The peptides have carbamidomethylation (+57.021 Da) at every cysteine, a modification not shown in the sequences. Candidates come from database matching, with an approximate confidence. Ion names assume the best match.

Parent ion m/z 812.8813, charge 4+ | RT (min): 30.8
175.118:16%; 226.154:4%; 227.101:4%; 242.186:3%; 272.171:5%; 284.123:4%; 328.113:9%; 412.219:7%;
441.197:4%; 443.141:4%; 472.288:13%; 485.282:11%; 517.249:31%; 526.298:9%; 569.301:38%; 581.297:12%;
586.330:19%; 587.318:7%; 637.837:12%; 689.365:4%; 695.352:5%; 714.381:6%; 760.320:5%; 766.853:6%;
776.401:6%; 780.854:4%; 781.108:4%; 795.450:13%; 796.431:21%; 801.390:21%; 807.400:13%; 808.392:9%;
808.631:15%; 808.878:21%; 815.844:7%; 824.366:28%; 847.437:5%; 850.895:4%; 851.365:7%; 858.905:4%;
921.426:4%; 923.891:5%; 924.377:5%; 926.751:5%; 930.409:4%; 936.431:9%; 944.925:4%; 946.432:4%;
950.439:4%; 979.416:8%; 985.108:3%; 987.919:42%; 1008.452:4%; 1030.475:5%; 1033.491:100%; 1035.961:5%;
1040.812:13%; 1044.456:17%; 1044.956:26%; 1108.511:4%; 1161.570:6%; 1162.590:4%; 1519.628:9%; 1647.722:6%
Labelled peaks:
- 175.118: y1 +R
- 272.171: y2 +P
- 472.288: y4 +SI
- 587.318: y5 +D
- 807.400: y7 +GY
- 936.431: y8 +E
- 1033.491: y9 +P
- 517.249: y9++
- 581.297: y10++ +K
- 637.837: y11++ +I
- 695.352: y12++ +D
- 801.390: y14++ +PD
- 858.905: y15++ +D
- 946.432: y23+++
- 1008.452: y25+++ +AD
- 1040.812: y26+++ +P
- 780.854: y26++++
- 226.154: b2 +KP
- 412.219: b4 +AD
- 766.853: b12++
- 1647.722: b13 +D
- 824.366: b13++
- 930.409: b15++ +PD
- 987.919: b16++ +D
- 1044.456: b17++ +I
- 1108.511: b18++ +K
- 569.301: y5-H2O
- 815.844: b13-NH3++
- 979.416: b16-NH3++
- 808.631: precursor-NH3++++
- 227.101: PE internal
- 242.186: IK internal
- 284.123: PAD internal
- 328.113: DPD internal
- 441.197: PDDI internal
- 443.141: DPDD internal
- 781.108: y26++++ isotope
- 808.878: precursor-NH3++++ isotope
- 1044.956: b17++ isotope
Plausible peptides:
* KPADWEDREYIEDPDDIKPEGYDSIPR, 99%
Modifications: none; Molecular formula: C143H210N36O51; Precursor mass error: +0.5 ppm; Share of listed intensity explained: 75%; Backbone bonds with an ion: 15 of 26; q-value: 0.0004; Measured neutral mass: 3247.496 Da; Stretches of unproven order: A3-D4, W5-E12, P14-D15, G21-Y22, S24-I25

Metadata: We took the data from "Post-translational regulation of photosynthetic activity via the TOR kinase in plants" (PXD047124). The sample analysed here came from Nicotiana benthamiana. The protease here was trypsin. Instrument: Q Exactive, HCD.